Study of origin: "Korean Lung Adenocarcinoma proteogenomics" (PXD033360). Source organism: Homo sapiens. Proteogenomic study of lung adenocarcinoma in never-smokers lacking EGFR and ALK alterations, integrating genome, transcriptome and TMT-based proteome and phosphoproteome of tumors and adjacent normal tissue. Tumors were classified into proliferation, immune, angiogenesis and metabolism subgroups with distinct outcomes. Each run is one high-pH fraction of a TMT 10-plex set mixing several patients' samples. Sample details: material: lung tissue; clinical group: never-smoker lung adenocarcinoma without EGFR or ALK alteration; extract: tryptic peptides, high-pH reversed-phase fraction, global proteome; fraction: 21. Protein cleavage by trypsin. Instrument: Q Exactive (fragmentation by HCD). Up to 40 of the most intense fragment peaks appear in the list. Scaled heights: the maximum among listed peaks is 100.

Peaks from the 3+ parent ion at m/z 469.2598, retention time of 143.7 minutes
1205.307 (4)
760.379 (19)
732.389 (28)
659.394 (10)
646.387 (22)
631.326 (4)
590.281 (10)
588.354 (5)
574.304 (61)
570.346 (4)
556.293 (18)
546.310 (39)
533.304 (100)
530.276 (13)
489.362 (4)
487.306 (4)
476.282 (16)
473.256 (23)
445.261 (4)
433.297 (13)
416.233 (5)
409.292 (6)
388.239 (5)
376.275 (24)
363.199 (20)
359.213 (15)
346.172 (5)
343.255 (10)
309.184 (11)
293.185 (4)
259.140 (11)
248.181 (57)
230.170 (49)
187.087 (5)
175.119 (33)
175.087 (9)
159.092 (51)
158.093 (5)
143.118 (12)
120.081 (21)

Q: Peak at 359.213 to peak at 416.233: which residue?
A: Gap: 57.020 | Match: glycine (G) | Residue mass: 57.021

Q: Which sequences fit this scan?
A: (+229.16)-EGGTWLGISTR (99%)

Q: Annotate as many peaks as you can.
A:
158.093 y1-17
159.092 imm W
175.119 y1
230.170 intact tag
259.140 y2-17
346.172 y3-17
359.213 b1
363.199 y3
388.239 a2
416.233 b2
445.261 a3
473.256 b3
476.282 y4
533.304 y5
546.310 a4
556.293 b4-18
574.304 b4
646.387 y6
732.389 a5
760.379 b5

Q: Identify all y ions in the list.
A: y1, y3, y4, y5 and y6.

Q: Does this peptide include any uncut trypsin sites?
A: Missed cleavages: none.

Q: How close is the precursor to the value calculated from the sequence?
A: m/z (calc) = 469.2594; error = +0.8 ppm.